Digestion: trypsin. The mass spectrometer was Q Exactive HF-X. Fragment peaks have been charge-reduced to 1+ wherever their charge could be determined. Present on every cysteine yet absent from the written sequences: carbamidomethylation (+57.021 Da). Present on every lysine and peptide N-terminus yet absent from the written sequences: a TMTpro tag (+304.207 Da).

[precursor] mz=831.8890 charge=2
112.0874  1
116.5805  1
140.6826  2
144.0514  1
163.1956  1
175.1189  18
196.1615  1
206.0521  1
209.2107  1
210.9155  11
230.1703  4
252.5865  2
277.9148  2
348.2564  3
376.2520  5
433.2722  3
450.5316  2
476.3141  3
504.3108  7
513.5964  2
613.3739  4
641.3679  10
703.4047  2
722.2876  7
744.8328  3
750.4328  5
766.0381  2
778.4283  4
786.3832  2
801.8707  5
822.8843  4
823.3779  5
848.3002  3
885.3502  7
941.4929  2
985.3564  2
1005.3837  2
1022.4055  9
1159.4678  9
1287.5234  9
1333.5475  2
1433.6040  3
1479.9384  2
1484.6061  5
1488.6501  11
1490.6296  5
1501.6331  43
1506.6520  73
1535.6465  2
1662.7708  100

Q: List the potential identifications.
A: AGAHHYGSQCDR
Posterior probability: 99%

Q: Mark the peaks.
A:
112.0874,imm(R-NH3)
175.1189,y1+
348.2564,a1+
376.2520,b1+
433.2722,b2+
476.3141,a3+
504.3108,b3+
613.3739,a4+
641.3679,b4+
722.2876,y6+
744.8328,b11++
750.4328,a5+
778.4283,b5+
822.8843,parent-H2O++
823.3779,parent-NH3++
885.3502,y7+
941.4929,b6+
1005.3837,y8-NH3+
1022.4055,y8+
1159.4678,y9+
1287.5234,y11+
1488.6501,b11+
1662.7708,parent+

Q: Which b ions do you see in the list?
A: b1, b2, b3, b4, b5, b6 and b11.

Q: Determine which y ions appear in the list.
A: y1, y6, y7, y8, y9 and y11.